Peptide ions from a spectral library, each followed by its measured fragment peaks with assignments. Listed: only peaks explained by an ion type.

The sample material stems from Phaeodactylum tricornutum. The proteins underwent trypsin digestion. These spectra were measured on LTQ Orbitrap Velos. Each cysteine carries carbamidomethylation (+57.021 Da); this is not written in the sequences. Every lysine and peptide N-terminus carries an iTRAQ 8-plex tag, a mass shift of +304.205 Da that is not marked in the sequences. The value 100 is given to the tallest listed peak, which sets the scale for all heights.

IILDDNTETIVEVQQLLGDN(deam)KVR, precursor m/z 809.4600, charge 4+
• 102.055 / 7 <E immonium>
• 175.118 / 6 <y1>
• 229.118 / 7 <internal LD>
• 411.258 / 6 <y4++>
• 418.293 / 19 <b1>
• 497.284 / 17 <y6++>
• 531.375 / 18 <b2>
• 553.831 / 9 <y7++>
• 601.675 / 6 <y13+++>
• 610.370 / 15 <y8++>
• 644.460 / 12 <b3>
• 674.401 / 16 <y9++>
• 729.924 / 8 <y10-NH3++>
• 738.428 / 23 <y10++>
• 759.482 / 8 <b4>
• 787.961 / 39 <y11++>
• 805.213 / 10 <precursor-NH3++++>
• 821.520 / 8 <y4>
• 852.482 / 64 <y12++>
• 902.018 / 100 <y13++>
• 958.562 / 31 <y14++>
• 988.566 / 16 <b6>
• 993.557 / 9 <y6>
• 1009.074 / 28 <y15++>
• 1065.080 / 10 <y16-NH3++>
• 1073.604 / 19 <y16++>
• 1218.633 / 12 <b8>
• 1301.685 / 11 <b9-H2O>
• 1319.685 / 13 <b9>
Match probability: 0.90

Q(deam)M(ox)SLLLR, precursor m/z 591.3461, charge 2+
• 112.087 / 4 <R-NH3 immonium>
• 158.092 / 10 <y1-NH3>
• 175.119 / 72 <y1>
• 271.176 / 17 <y2-NH3>
• 288.202 / 7 <y2>
• 305.211 / 6 <tag ion>
• 384.260 / 5 <y3-NH3>
• 401.286 / 11 <y3>
• 406.258 / 13 <a1>
• 434.252 / 27 <b1>
• 514.369 / 18 <y4>
• 517.288 / 4 <b2-CH4SO>
• 559.345 / 100 <precursor-CH4SO++>
• 601.403 / 23 <y5>
• 604.319 / 18 <b3-CH4SO>
• 668.317 / 11 <b3>
• 684.441 / 30 <y6-CH4SO>
• 717.405 / 22 <b4-CH4SO>
• 781.400 / 7 <b4>
• 830.488 / 16 <b5-CH4SO>
• 877.481 / 5 <b5-NH3>
Match probability: 0.99

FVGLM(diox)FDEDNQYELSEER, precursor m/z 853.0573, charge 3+
• 101.071 / 15 <Q immonium>
• 102.055 / 11 <E immonium>
• 136.076 / 21 <Y immonium>
• 175.119 / 38 <y1>
• 263.103 / 10 <internal FD>
• 304.161 / 41 <y2>
• 424.283 / 23 <a1>
• 433.205 / 22 <y3>
• 452.280 / 71 <b1>
• 520.236 / 74 <y4>
• 523.348 / 11 <a2>
• 551.346 / 37 <b2>
• 608.367 / 50 <b3>
• 633.320 / 64 <y5>
• 721.456 / 35 <b4>
• 744.343 / 10 <y6-H2O>
• 762.362 / 82 <y6>
• 925.423 / 100 <y7>
• 1036.453 / 10 <y8-NH3>
• 1053.480 / 15 <y8>
• 1146.576 / 13 <b7>
• 1167.518 / 30 <y9>
• 1282.554 / 17 <y10>
• 1283.552 / 17 <y10 isotope>
• 1394.560 / 13 <y11-NH3>
• 1411.601 / 22 <y11>
• 1526.618 / 15 <y12>
• 1673.681 / 16 <y13>
Match probability: 0.90

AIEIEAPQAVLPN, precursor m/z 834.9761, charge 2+
• 101.071 / 4 <Q immonium>
• 133.061 / 8 <y1>
• 198.124 / 5 <internal PQ-CO>
• 213.087 / 12 <y2-NH3>
• 226.119 / 42 <internal PQ>
• 230.113 / 100 <y2>
• 243.133 / 4 <internal IE>
• 297.155 / 20 <internal APQ>
• 343.200 / 4 <y3>
• 376.245 / 35 <b1>
• 396.224 / 5 <internal PQAV>
• 461.335 / 4 <a2>
• 489.329 / 20 <b2>
• 618.371 / 48 <b3>
• 731.457 / 16 <b4>
• 860.498 / 36 <b5>
• 861.502 / 37 <b5 isotope>
• 931.537 / 40 <b6>
Match probability: 0.99

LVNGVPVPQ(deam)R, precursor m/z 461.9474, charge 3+
• 112.087 / 3 <R-NH3 immonium>
• 129.102 / 4 <internal GV-CO>
• 157.097 / 4 <internal GV>
• 169.133 / 11 <internal VP-CO>
• 172.071 / 5 <internal NG>
• 175.119 / 21 <y1>
• 197.129 / 6 <internal VP>
• 227.101 / 3 <internal PQ(deam)>
• 299.172 / 5 <y5++>
• 305.210 / 10 <tag ion>
• 384.187 / 14 <y3-NH3>
• 390.301 / 6 <a1>
• 401.214 / 25 <y3>
• 418.293 / 37 <b1>
• 500.282 / 3 <y4>
• 517.361 / 18 <b2>
• 597.334 / 100 <y5>
• 631.407 / 5 <b3>
• 670.422 / 3 <b4-H2O>
• 688.426 / 36 <b4>
• 787.493 / 4 <b5>
Match probability: 0.98

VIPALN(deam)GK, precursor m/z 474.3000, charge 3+
• 226.161 / 4 <y1++>
• 282.181 / 5 <internal IPA>
• 305.210 / 10 <tag ion>
• 368.727 / 6 <y4++>
• 397.208 / 17 <internal PALN(deam)>
• 404.278 / 40 <b1>
• 451.315 / 100 <y1>
• 452.773 / 37 <y6++>
• 508.336 / 46 <y2>
• 517.362 / 84 <b2>
• 605.351 / 5 <y3-H2O>
• 623.363 / 59 <y3>
• 685.451 / 48 <b4>
• 718.436 / 3 <y4-H2O>
• 736.447 / 15 <y4>
• 798.537 / 6 <b5>
• 807.483 / 8 <y5>
• 904.536 / 6 <y6>
Match probability: 0.99